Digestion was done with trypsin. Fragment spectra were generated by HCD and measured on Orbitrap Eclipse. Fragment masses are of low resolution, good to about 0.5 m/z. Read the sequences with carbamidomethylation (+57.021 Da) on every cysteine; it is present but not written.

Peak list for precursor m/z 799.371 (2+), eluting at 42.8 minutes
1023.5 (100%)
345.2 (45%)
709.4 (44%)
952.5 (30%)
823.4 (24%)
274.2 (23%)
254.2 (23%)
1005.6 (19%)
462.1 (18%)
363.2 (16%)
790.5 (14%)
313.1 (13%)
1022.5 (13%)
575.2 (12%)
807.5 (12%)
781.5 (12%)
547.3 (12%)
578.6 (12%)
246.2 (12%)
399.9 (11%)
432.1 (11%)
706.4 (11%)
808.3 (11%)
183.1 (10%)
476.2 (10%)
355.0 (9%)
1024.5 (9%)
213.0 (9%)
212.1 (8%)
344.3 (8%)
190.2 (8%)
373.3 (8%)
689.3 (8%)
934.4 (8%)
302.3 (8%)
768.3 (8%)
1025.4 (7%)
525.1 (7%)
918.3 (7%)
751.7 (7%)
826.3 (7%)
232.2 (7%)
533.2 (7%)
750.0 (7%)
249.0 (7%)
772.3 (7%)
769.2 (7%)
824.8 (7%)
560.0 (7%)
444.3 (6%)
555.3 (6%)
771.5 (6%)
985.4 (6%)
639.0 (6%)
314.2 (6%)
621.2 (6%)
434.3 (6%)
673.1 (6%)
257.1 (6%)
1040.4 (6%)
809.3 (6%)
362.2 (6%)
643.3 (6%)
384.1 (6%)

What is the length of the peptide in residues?
It contains 14 residues.

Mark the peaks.
y3 +NTK 362.2, y4 +Y 525.1, y6 +PS 709.4, y7 +N 823.4, y8 +E 952.5, y9 +A 1023.5, b2 +LC 274.2, b3 +A 345.2, b4 +M 476.2, b5 +V 575.2, y8-H2O 934.4, y9-H2O 1005.6, b2-NH3 257.1, a2 246.2, a5 547.3, parent-H2O^2 790.5, y9+i 1024.5

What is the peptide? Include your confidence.
LCAMVAENPSYNTK, probability 99%

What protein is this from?
DNA ligase 3 (Lig3, P97386), residues 271 to 284.

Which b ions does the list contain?
b2, b3, b4 and b5.